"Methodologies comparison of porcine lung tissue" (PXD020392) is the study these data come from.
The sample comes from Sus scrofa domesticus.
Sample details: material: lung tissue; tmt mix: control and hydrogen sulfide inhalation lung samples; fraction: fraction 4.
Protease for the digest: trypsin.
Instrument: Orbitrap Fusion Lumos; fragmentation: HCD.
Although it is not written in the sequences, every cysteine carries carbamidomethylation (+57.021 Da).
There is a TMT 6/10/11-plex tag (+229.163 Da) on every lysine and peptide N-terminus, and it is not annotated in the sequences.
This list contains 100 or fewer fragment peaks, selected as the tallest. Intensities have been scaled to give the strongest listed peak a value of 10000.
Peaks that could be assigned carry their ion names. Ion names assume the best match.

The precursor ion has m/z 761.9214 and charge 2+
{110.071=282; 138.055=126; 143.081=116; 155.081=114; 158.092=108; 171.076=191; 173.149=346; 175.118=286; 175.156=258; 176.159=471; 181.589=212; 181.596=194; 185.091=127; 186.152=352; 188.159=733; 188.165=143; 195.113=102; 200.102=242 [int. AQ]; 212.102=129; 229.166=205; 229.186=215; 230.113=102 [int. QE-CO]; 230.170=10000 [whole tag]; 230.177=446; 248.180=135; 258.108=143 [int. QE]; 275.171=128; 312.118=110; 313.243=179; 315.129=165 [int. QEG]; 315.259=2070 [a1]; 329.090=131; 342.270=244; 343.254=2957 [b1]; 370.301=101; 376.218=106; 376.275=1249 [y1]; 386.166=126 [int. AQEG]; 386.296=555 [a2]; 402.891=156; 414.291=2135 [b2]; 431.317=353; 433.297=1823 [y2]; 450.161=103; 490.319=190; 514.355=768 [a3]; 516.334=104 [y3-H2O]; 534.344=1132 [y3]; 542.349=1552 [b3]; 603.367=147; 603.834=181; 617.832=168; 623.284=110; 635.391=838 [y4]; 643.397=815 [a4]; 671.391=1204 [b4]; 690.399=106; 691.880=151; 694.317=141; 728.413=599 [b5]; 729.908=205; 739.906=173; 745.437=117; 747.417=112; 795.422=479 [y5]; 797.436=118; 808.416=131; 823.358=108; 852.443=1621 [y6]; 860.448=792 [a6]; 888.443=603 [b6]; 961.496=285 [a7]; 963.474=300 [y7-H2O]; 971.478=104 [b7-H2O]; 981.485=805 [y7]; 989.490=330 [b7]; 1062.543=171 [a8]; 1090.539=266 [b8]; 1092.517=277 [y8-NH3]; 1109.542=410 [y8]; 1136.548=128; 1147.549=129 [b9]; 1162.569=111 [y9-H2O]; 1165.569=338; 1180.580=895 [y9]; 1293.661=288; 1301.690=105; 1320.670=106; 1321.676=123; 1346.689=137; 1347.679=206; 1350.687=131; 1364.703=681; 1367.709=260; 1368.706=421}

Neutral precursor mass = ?
1521.828 Da, obtained as 2 × (m/z − 1.00728).

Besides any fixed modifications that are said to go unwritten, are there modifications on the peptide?
No, nothing to report.

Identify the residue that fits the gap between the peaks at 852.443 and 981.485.
For a gap of 129.042, the match is glutamate (E), with residue mass 129.043.

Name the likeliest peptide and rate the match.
{"LAQEGCTTGK": 0.99}

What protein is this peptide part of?
Cysteine and histidine-rich domain-containing protein 1 (CHORDC1, A9YUB1), residues 206 to 215; it is shared, with other genes numbering 6.

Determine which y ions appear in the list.
y1, y2, y3, y4, y5, y6, y7, y8 and y9.

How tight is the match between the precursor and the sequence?
By calculation the m/z is 761.9186, which means an error of +3.7 ppm.

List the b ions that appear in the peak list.
b1, b2, b3, b4, b5, b6, b7, b8 and b9.